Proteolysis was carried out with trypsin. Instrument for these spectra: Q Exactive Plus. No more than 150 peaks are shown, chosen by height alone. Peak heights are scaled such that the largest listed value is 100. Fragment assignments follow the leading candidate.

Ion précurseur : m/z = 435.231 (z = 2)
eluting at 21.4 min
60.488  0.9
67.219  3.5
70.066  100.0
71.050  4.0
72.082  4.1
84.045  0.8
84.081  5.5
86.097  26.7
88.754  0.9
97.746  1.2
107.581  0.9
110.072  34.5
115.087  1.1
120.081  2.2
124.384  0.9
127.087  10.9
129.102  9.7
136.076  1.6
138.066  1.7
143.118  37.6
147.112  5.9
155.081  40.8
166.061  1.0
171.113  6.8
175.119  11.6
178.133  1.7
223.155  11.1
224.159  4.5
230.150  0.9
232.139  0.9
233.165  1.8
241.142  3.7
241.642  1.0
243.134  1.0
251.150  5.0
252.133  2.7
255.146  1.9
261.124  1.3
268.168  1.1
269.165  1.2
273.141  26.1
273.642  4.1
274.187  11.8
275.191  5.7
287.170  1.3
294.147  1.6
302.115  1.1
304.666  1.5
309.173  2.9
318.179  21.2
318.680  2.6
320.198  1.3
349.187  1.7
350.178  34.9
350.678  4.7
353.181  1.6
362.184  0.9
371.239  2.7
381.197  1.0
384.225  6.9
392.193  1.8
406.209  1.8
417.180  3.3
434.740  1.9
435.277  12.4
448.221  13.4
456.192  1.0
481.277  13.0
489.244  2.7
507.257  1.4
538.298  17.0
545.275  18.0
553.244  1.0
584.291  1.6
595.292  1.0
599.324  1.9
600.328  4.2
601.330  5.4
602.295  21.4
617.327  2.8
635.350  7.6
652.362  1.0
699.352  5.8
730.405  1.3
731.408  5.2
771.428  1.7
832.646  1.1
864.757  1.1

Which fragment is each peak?
147.11 [y1 +K], 294.15 [y2 +M(+15.99)], 448.22 [y4 +PG], 545.28 [y5 +P], 273.14 [y5^2], 602.30 [y6 +G], 699.35 [y7 +P], 350.18 [y7^2], 171.11 [b2 +GL], 268.17 [b3 +P], 129.10 [y1-18], 230.15 [y2-64], 287.17 [y3-64], 384.23 [y4-64], 481.28 [y5-64], 241.14 [y5-64^2], 538.30 [y6-64], 635.35 [y7-64], 318.18 [y7-64^2], 143.12 [a2], 127.09 [PG-28 internal], 155.08 [PG internal], 252.13 [PGP internal], 302.12 [PGM(+15.99) internal], 349.19 [PGPP internal], 406.21 [PGPPG internal], 553.24 [PGPPGM(+15.99) internal], 70.07 [imm P], 84.08 [imm K-17], 86.10 [imm L/I], 241.64 [y5-64^2+i], 273.64 [y5^2+i], 318.68 [y7-64^2+i], 350.68 [y7^2+i]

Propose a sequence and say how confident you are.
- GLPGPPGM(+15.99)K: very strong, 99%

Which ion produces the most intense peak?
For m/z 70.066, the assignment is imm P: the immonium ion of proline.

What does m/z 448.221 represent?
m/z 448.221 is labelled y4, which refers to the last 4 residues (PGMK), charge 1+.

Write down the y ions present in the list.
y1, y2, y4, y5, y6 and y7.